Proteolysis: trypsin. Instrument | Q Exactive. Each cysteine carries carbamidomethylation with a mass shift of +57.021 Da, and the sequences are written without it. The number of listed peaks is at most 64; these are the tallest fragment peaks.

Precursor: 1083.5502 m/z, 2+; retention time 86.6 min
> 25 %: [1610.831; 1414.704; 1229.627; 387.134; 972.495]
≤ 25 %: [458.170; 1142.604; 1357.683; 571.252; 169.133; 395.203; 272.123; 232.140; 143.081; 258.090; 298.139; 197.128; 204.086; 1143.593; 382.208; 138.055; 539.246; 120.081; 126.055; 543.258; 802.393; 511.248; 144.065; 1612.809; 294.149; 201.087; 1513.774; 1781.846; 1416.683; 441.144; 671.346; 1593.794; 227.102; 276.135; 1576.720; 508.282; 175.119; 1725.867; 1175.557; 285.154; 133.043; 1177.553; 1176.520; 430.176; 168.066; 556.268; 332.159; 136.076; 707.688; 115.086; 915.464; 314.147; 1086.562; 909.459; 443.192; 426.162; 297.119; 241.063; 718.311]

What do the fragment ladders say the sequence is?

Precursor m/z 1083.5502, charge 2+, neutral mass 2165.086 Da.

y series, read from the C-terminus, starting from water plus a proton (19.018):
y1 175.119: +156.101 = R
y2 232.140: +57.021 = G
y3 395.203: +163.063 = Y
y4 508.282: +113.079 = L/I
y5 671.346: +163.064 = Y
y6 802.393: +131.047 = M
y7 915.464: +113.071 = L/I
y8 972.495: +57.031 = G
y10 1142.604: +170.109 = a mass that would fit A + V, or G + L/I
y11 1229.627: +87.023 = S
y12 1357.683: +128.056 = Q
y13 1414.704: +57.021 = G
y14 1513.774: +99.070 = V
y15 1610.831: +97.057 = P
Gap between the last y ion and the whole peptide (MH+): 555.26 = unidentified residues

With a proton (1.007) as the starting point, the b ladder from the N-terminus reads:
b2 143.081: +142.074 = tentatively A + A
b3 272.123: +129.042 = E
b(n) 556.268: +284.145 = a mass that would fit F + H, or Q + R

Result: <142.074>E<284.145>PVGQS<170.109>GLMYLYGR, incomplete where a mass is shown. L is written for L/I.

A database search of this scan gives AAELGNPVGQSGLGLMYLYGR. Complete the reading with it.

The gap of 142.074 is AA, calculated 142.074.
The gap of 284.145 is LGN, calculated 284.148.
The gap of 170.109 is GL, calculated 170.106.
Its calculated mass is 2165.094 Da, and the precursor gives 2165.086.

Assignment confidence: 0.99
Interpreted peaks:
115.09,a2
136.08,imm(Y)
143.08,b2
169.13,internal PV-CO
175.12,y1
197.13,internal PV
201.09,internal AE
232.14,y2
272.12,b3
285.15,internal LGN
382.21,internal LGNP
395.20,y3
508.28,y4
539.25,b6-NH3
556.27,b6
571.25,internal MYLY
671.35,y5
802.39,y6
915.46,y7
972.50,y8
1142.60,y10
1229.63,y11
1357.68,y12
1414.70,y13
1513.77,y14
1593.79,y15-NH3
1610.83,y15